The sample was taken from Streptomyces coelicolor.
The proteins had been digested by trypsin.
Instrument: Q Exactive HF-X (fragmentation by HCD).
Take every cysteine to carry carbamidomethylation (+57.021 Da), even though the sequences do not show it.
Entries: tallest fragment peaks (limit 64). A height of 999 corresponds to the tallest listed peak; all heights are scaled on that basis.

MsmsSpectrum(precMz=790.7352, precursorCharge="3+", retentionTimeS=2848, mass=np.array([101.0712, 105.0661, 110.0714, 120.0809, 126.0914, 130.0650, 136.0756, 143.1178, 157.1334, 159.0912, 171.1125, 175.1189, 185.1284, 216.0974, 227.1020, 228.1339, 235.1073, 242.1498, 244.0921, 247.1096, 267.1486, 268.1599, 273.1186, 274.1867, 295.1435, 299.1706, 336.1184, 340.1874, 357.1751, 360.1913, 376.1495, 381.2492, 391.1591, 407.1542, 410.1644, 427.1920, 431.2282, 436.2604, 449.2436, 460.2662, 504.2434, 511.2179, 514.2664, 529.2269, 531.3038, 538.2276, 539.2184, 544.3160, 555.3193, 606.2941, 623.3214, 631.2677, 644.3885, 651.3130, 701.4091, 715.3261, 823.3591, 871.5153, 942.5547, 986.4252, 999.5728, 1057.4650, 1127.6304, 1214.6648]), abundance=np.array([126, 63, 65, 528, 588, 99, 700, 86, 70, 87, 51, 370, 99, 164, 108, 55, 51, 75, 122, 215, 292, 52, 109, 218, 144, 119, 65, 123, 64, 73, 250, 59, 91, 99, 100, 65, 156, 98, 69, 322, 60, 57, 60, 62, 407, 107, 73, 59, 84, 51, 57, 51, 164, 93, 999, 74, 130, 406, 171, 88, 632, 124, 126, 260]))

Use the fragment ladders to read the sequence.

Neutral precursor mass: 2369.184 Da, from m/z 790.7352 at charge 3+.

From the C-terminus, the y series, with water plus one proton (19.018) as its origin:
y1 175.1189: +156.1011 = R
y2 274.1867: +99.0678 = V
y3 460.2662: +186.0795 = W
y4 531.3038: +71.0376 = A
y5 644.3885: +113.0847 = L/I
y6 701.4091: +57.0206 = G
y 871.5153: +170.1062 = a mass that would fit A + V, or G + L/I
y 942.5547: +71.0394 = A
y 999.5728: +57.0181 = G
y 1127.6304: +128.0576 = Q
y 1214.6648: +87.0344 = S
Last y ion to MH+: 1155.53 = a gap, not read here

Here is the b series, read from the N-terminus and starting from a proton (1.007):
b2 295.1435: +294.1362 = possibly F + F
b4 538.2276: +243.0841 = a mass that would fit D + Q, or E + N, or G + W
b5 651.3130: +113.0854 = L/I
b7 823.3591: +172.0461 = a mass that would fit D + G
b8 986.4252: +163.0661 = Y
b9 1057.4650: +71.0398 = A

The complement of y 1214.6648 lies 99.07 from b 1057.4650: V

What the steps support is {294.1362}{243.0841}L{172.0461}YAVSQGA{170.1062}GLAWVR; they leave the rest open. L is written for L/I.

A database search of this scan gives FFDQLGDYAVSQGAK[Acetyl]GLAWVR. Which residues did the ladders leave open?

The gap of 294.1362 is FF, calculated 294.137.
The gap of 243.0841 is DQ, calculated 243.086.
The gap of 172.0461 is GD, calculated 172.048.
The gap of 170.1062 is K[Acetyl], calculated 170.106.
Total: 2369.180 Da calculated, 2369.184 Da from the precursor.

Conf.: 0.99
Interpreted peaks: 175.1189 = y1 | 274.1867 = y2 | 460.2662 = y3 | 531.3038 = y4 | 644.3885 = y5 | 701.4091 = y6 | 871.5153 = y7 | 436.2604 = y7^2+ | 942.5547 = y8 | 999.5728 = y9 | 1127.6304 = y10 | 1214.6648 = y11 | 295.1435 = b2 | 538.2276 = b4 | 651.3130 = b5 | 823.3591 = b7 | 986.4252 = b8 | 1057.4650 = b9 | 267.1486 = a2 | 623.3214 = a5 | 157.1334 = int(LA-28) | 171.1125 = int(LG) | 185.1284 = int(LA) | 216.0974 = int(SQ) | 228.1339 = int(K[Acetyl]G) | 235.1073 = int(YA) | 242.1498 = int(QL) | 244.0921 = int(DQ) | 273.1186 = int(SQG) | 299.1706 = int(QLG) | 336.1184 = int(GDY) | 357.1751 = int(DQL) | 391.1591 = int(FDQ) | 407.1542 = int(GDYA) | 504.2434 = int(FDQL) | 101.0712 = imm. Q | 120.0809 = imm. F | 126.0914 = imm. K(ac)-17 | 136.0756 = imm. Y | 143.1178 = imm. K(ac) | 159.0912 = imm. W